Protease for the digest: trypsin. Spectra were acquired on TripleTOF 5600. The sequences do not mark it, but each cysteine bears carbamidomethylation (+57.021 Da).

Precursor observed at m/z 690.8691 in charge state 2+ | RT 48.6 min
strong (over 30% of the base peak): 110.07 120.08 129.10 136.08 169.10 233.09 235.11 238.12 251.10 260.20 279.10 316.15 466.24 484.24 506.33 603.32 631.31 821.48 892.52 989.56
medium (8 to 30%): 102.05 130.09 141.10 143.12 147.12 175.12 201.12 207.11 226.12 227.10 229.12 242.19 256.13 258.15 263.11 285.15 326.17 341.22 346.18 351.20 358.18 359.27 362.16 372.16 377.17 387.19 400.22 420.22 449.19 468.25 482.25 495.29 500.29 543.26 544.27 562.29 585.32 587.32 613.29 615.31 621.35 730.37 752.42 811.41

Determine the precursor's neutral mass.
By the relation M = (m/z − 1.00728) × 2, M is 1379.724 Da.

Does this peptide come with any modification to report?
No, none.

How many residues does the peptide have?
12 residues long.

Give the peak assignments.
260.20 → y2 +LK
359.27 → y3 +V
506.33 → y4 +F
621.35 → y5 +D
821.48 → y7 +SI
892.52 → y8 +A
989.56 → y9 +P
495.29 → y9++
279.10 → b2 +YD
129.10 → y1-H2O
130.09 → y1-NH3
242.19 → y2-H2O
251.10 → a2
238.12 → int(PAS-H2O)
256.13 → int(PAS)
316.15 → int(SID)
326.17 → int(DLP)
484.24 → int(PASID)
631.31 → int(PASIDF)
120.08 → Imm-F
136.08 → Imm-Y

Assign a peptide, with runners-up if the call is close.
YDLPASIDFVLK [90%]

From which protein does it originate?
Lipase family member J (LIPJ, U3KN43), residues 182 to 193.